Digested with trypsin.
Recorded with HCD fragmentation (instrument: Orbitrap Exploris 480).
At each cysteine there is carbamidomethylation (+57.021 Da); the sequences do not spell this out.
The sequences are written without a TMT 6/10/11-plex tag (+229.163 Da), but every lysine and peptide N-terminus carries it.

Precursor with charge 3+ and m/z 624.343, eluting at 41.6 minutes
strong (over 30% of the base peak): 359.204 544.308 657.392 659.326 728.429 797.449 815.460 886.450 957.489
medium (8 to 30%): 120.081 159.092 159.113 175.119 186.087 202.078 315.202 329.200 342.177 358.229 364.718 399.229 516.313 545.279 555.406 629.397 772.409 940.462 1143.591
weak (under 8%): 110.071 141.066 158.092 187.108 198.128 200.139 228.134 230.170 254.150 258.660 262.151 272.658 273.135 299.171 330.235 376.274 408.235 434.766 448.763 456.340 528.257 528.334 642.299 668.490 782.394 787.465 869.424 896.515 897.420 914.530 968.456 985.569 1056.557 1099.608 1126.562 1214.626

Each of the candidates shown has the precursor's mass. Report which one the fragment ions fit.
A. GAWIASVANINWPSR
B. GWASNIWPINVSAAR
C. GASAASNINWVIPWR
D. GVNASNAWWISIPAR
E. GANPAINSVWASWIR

Answer: A, GAWIASVANINWPSR.

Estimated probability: 99%
Peaks accounted for: b3 (544.308); b4 (657.392); b6-H2O (797.449); y5 (659.326); y8 (957.489); b5 (728.429); b6 (815.460); y7 (886.450); y3 (359.204); y3-NH3 (342.177); b2 (358.229); y6 (772.409); y1 (175.119); y4 (545.279); a3 (516.313); Imm-W (159.092); int(SV-CO) (159.113); y10 (1143.591); y8-NH3 (940.462); a4 (629.397); int(AN) (186.087); int(NI-CO) (200.139); y5-NH3 (642.299); int(NI) (228.134); b8 (985.569); b7 (914.530); y9 (1056.557); int(SV) (187.108); b9 (1099.608); y11 (1214.626); tag ion (230.170); a6 (787.465); y7-NH3 (869.424); y4-NH3 (528.257); b7-H2O (896.515); int(ANI) (299.171); y10-NH3 (1126.562); a2 (330.235); y2 (262.151); y1-NH3 (158.092)